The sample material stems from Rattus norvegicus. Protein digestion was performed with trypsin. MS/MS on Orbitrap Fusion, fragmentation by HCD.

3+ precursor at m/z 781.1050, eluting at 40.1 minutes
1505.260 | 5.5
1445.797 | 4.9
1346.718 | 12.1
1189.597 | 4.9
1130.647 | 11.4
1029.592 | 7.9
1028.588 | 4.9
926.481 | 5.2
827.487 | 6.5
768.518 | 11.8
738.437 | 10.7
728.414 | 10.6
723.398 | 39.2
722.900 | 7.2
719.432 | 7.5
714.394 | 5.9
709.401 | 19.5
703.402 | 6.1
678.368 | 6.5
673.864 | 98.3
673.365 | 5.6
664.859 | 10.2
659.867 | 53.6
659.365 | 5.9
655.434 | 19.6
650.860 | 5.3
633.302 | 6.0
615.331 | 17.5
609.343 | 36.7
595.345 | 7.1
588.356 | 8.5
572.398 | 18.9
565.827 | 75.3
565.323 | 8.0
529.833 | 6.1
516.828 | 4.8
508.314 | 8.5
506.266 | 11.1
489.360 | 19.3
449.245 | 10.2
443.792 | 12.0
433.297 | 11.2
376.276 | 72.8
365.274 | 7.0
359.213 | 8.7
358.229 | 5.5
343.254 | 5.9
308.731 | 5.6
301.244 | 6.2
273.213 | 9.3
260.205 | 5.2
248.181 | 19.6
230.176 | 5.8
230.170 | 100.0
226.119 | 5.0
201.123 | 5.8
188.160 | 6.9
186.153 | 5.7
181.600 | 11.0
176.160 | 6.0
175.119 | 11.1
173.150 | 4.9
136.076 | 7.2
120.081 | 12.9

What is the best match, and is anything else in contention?
* (+229.16)-GK(+229.16)IEEDSEVLM(+15.99)M(+15.99)IK(+229.16) (0.99)

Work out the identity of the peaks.
cleaved tag (230.170); y1 (376.276); b4(2+) (443.792); y2 (489.360); b5(2+) (508.314); b6(2+) (565.827); y3-CH4SO (572.398); b7(2+) (609.343); b8-H2O(2+) (664.859); b8(2+) (673.864); b9-H2O(2+) (714.394); y4-CH4SO (719.432); b9(2+) (723.398); b6 (1130.647); b8 (1346.718); b9 (1445.797)